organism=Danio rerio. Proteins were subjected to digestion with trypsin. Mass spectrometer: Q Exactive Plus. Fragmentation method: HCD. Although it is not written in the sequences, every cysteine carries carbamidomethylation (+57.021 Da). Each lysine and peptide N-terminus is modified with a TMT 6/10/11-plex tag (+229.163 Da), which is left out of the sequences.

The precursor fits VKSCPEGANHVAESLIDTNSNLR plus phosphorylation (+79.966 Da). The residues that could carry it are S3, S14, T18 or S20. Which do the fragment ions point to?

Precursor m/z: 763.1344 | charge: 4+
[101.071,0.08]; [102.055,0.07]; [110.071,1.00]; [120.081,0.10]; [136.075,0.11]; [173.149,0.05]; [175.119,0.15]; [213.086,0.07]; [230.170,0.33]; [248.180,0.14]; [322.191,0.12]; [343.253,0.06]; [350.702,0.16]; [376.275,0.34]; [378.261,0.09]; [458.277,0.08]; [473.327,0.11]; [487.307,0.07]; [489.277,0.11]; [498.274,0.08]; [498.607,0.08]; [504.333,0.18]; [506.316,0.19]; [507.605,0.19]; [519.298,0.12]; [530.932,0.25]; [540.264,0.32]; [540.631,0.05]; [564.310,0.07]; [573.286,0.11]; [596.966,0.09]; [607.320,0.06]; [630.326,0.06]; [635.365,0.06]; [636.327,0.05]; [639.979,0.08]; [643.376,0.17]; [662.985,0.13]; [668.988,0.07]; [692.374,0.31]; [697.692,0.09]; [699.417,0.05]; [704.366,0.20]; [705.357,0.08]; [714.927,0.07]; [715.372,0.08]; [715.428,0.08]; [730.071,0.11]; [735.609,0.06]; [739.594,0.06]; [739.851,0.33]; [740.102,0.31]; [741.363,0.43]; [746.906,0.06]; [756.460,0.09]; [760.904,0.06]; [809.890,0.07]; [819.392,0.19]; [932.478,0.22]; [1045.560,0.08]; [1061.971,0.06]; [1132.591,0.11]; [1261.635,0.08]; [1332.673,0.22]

The modification sits at S3, so the peptide is VKS(ph)CPEGANHVAESLIDTNSNLR. Ion(s) b10^3 at 540.264, b11^3 at 573.286 and b9^2 at 741.363: match for S3, no match for S14. Putting the modification on S3 matches b10^3 at 540.264, b9^2 at 741.363 and y8 at 932.478; putting it on T18 does not. b10^3 at 540.264, b9^2 at 741.363 and y8 at 932.478 can be matched with the modification on S3, but not with it on S20.

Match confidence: 0.99
Assigned peaks: 102.055 [imm E] | 110.071 [imm H] | 175.119 [y1] | 230.170 [whole tag] | 378.261 [b3-H3PO4^2] | 458.277 [b4-H3PO4^2] | 489.277 [y4] | 540.264 [b10^3] | 573.286 [b11^3] | 596.966 [b12^3] | 639.979 [b13^3] | 668.988 [b14^3] | 692.374 [b9-H3PO4^2] | 704.366 [y6] | 741.363 [b9^2] | 760.904 [b10-H3PO4^2] | 809.890 [b10^2] | 819.392 [y7] | 932.478 [y8] | 1045.560 [y9] | 1132.591 [y10] | 1261.635 [y11] | 1332.673 [y12]